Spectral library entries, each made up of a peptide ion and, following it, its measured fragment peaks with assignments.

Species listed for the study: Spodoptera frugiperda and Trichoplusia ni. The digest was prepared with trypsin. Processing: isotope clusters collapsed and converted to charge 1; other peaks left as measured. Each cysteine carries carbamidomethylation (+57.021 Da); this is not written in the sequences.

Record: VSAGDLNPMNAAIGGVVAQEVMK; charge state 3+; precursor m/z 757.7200
110.071; 882,
120.081; 272,
129.102; 516 <y1-H2O>,
130.086; 243 <y1-NH3>,
136.076; 429,
147.113; 474 <y1>,
159.113; 149 <a2>,
169.097; 155 <b2-H2O>,
171.113; 129 <internal IG>,
175.119; 288,
186.087; 115 <internal NA>,
186.123; 138,
187.107; 229 <b2>,
200.103; 166 <internal AQ>,
204.134; 266,
214.118; 153 <internal GGV>,
228.134; 242 <internal LN>,
229.118; 113 <internal DL>,
240.134; 109 <b3-H2O>,
251.150; 114,
275.171; 366,
278.153; 242 <y2>,
329.145; 196 <internal AQE>,
343.142; 484 <internal NPM>,
357.176; 171 <internal QEV>,
377.222; 185 <y3>,
394.171; 319,
404.214; 128,
414.179; 230 <internal PMNA>,
428.213; 273 <internal VAQE>,
469.210; 278,
477.208; 217,
485.216; 180 <internal PMNAA>,
495.217; 276,
497.204; 112,
506.264; 212 <y4>,
558.248; 112,
567.276; 162,
590.291; 139,
608.301; 120,
617.296; 138 <y5-NH3>,
634.321; 225 <y5>,
640.294; 132 <b7-NH3>,
641.316; 182,
642.431; 209,
657.321; 465 <b7>,
705.358; 696 <y6>,
754.371; 136 <b8>,
804.427; 702 <y7>,
835.430; 171,
885.401; 164,
907.487; 237,
948.516; 147,
960.517; 334 <y9>,
999.455; 230 <b10>,
1017.537; 999 <y10>,
1020.566; 177,
1070.490; 553 <b11>,
1121.616; 247,
1130.620; 249 <y11>,
1141.530; 305 <b12>,
1240.669; 193,
1254.708; 147,
1496.774; 126
Probability correct: 99%

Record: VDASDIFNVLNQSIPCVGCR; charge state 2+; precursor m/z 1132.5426
110.072; 16,
120.081; 63 <imm F>,
129.102; 31,
136.076; 13,
147.113; 17,
175.119; 93 <y1>,
201.124; 13 <internal SI>,
211.144; 18 <internal IP>,
215.103; 37 <b2>,
217.134; 19,
228.135; 14 <internal LN>,
244.165; 14,
245.129; 35,
262.119; 36 <internal FN>,
274.104; 41 <internal DAS>,
286.140; 16 <b3>,
298.141; 13,
312.158; 13,
357.161; 15 <internal PCV>,
361.188; 30 <internal FNV>,
387.187; 20 <internal ASDI>,
389.130; 72 <internal DASD>,
392.169; 130 <y3>,
452.177; 25,
470.189; 32 <b5-H2O>,
474.217; 34 <y4-NH3>,
484.218; 15,
488.200; 58 <b5>,
491.241; 41 <y4>,
502.217; 46,
507.227; 33,
555.276; 15,
556.262; 14,
573.288; 13 <a6>,
583.274; 12 <b6-H2O>,
590.256; 13,
601.279; 40 <b6>,
651.272; 16 <y5>,
657.312; 62,
688.285; 12,
730.347; 13 <b7-H2O>,
731.293; 77 <y6-NH3>,
746.300; 12,
748.322; 999 <y6>,
845.367; 14 <b8-NH3>,
861.410; 62 <y7>,
862.395; 58 <b8>,
863.414; 28,
906.375; 27,
948.442; 163 <y8>,
961.471; 37 <b9>,
1076.501; 46 <y9>,
1115.576; 42,
1173.516; 40 <y10-NH3>,
1190.541; 180 <y10>,
1192.535; 13,
1303.623; 329 <y11>,
1354.719; 13,
1402.689; 85 <y12>,
1516.729; 53 <y13>,
1517.743; 64 <y13 M+1>,
1663.819; 73 <y14>,
1664.793; 47,
1665.820; 33
Probability correct: 99%